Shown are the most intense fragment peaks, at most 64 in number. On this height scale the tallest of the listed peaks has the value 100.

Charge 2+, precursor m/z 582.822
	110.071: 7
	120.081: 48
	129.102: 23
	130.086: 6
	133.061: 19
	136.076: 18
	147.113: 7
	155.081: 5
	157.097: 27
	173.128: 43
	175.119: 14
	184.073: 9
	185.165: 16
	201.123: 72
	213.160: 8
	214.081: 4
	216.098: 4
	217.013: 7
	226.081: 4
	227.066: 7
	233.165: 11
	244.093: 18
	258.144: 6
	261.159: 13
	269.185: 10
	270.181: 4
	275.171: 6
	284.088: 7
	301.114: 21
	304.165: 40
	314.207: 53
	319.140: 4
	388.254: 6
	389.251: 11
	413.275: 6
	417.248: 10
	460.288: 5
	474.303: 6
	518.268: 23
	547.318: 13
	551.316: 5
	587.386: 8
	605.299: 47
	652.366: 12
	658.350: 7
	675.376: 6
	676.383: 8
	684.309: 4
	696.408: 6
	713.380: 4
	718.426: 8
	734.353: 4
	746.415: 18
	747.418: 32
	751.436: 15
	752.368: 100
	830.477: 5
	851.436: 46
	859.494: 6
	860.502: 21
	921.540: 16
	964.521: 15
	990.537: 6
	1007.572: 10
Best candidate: SLLVFSGGQTR, probability 0.99
Modifications: none
Chemical formula: C51H85N15O16
Theoretical neutral mass: 1163.6299 Da
Bond coverage: 6 of 10
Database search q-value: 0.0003
Taxon: Phaffia rhodozyma
Measured neutral mass: 1163.629 Da
Order not fixed by the main ion series: S1-L2, G7-T10
Assigned peaks: F immonium (120.081) | a2 (173.128) | y1 (175.119) | int. LV-CO (185.165) | b2 (201.123) | int. LV (213.160) | b3 (314.207) | b4 (413.275) | y5 (518.268) | y6 (605.299) | y7-H2O (734.353) | y7 (752.368) | y8 (851.436) | y9 (964.521)

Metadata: Sampled organism(s): Phaffia rhodozyma. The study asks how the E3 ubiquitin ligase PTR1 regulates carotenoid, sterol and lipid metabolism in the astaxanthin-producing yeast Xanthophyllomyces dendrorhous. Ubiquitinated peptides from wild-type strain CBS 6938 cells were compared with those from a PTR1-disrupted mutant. Digestion was done with trypsin. Setup: Q Exactive HF-X, HCD.